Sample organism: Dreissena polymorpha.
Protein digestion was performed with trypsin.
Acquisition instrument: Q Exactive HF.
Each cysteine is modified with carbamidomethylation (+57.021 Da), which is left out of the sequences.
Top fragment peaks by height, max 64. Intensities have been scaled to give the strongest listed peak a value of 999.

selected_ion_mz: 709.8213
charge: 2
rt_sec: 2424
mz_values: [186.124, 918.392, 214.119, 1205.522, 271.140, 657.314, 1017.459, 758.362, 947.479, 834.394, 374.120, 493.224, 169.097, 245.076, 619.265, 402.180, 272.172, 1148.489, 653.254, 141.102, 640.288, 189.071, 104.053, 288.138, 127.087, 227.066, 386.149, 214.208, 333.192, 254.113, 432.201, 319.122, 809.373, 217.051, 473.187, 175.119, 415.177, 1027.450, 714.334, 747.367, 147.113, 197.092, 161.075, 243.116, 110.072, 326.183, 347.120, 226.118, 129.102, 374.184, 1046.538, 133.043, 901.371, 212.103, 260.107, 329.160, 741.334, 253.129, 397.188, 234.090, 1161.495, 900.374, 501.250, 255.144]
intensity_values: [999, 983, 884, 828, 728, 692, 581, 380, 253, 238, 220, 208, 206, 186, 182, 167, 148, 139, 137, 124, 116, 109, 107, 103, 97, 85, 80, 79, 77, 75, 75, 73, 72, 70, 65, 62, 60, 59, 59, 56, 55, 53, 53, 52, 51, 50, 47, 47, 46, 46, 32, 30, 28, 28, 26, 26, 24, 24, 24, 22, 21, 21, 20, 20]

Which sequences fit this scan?
NVGMVCTPQCPR, probability 99%

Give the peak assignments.
imm. M 104.053, imm. C(cam) 133.043, internal-GM-CO 161.075, y1 175.119, a2 186.124, internal-GM 189.071, b2-NH3 197.092, b2 214.119, internal-PQ 226.118, b3-H2O 253.129, b3-NH3 254.113, y2-NH3 255.144, internal-VC 260.107, b3 271.140, y2 272.172, internal-VGM 288.138, a4 374.184, internal-PQC 386.149, b4 402.180, y3-NH3 415.177, y3 432.201, b5 501.250, y5-NH3 640.288, y5 657.314, y6-NH3 741.334, y6 758.362, y7-H2O 900.374, y7-NH3 901.371, y7 918.392, y8 1017.459, y10 1205.522

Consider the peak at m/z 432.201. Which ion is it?
At m/z 432.201 the ion is y3, which denotes the last 3 residues (CPR), charge 1+.

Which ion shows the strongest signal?
The identity of the m/z 186.124 peak is a2: the first 2 residues (NV), charge 1+, minus CO.